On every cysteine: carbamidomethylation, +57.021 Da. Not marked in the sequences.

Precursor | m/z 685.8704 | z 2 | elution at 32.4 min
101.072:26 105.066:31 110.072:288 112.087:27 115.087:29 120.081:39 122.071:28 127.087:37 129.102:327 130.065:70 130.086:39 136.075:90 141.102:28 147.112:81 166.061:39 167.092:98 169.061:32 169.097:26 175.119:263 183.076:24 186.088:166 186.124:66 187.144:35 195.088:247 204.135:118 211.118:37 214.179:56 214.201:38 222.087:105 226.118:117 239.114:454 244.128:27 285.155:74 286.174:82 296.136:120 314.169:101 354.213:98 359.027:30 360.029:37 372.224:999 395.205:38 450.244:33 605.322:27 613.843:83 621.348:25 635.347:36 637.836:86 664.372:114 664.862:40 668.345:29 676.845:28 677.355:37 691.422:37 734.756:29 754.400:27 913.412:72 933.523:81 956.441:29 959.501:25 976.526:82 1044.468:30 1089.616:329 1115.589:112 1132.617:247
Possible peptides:
  THGVNQLK(carb)FQR, good, 85%
Mods: carbamylation on K8
Elemental formula: C59H95N21O17
Calculated mass: 1369.7215 Da
Matched intensity: 30%
Protein match: Ribosomal protein L15 (DPMN_010003, A0A9D4S0M6)
Protein's organism: Dreissena polymorpha
Precursor neutral mass: 1369.726 Da
Ions assigned:
  175.119 y1
  450.244 y3
  621.348 y4
  976.526 y7
  1132.617 y9
  635.347 y10(2+)
  239.114 b2
  296.136 b3
  395.205 b4
  959.501 y7-NH3
  1115.589 y9-NH3
  211.118 a2
  677.355 precursor-NH3(2+)
  101.072 immonium Q
  110.072 immonium H
  112.087 immonium R-NH3
  120.081 immonium F

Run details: The sample was obtained from Dreissena polymorpha. The sample was digested using trypsin. Mass spectrometer: Q Exactive.